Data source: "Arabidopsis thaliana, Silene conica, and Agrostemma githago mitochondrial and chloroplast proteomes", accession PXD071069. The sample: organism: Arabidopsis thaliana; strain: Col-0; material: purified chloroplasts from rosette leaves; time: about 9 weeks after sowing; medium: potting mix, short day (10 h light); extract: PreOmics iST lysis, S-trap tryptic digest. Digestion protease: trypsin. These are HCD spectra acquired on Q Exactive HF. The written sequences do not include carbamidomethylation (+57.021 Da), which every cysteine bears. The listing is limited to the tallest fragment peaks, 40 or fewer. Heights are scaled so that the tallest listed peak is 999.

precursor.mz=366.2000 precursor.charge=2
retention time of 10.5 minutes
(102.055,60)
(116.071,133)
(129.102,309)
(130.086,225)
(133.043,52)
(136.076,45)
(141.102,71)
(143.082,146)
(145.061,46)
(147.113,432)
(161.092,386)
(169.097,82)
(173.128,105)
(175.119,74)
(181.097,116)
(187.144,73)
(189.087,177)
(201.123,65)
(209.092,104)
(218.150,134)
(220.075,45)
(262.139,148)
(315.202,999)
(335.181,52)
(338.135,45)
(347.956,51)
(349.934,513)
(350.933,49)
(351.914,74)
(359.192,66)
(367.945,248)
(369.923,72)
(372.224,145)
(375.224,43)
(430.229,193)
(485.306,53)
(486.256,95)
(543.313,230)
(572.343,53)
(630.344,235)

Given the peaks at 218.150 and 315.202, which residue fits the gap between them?
Here the gap is 97.052, a match for proline (P) with its residue mass of 97.053.

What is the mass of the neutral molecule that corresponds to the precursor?
Neutral mass = 2 × (m/z − 1.00728) = 730.385 Da.

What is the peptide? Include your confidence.
TSIDPAK
Estimated confidence: 99%

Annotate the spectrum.
129.102 y1-18; 130.086 y1-17; 141.102 int PA-28; 147.113 y1; 161.092 a2; 169.097 int PA; 189.087 b2; 201.123 y2-17; 218.150 y2; 315.202 y3; 430.229 y4; 543.313 y5; 630.344 y6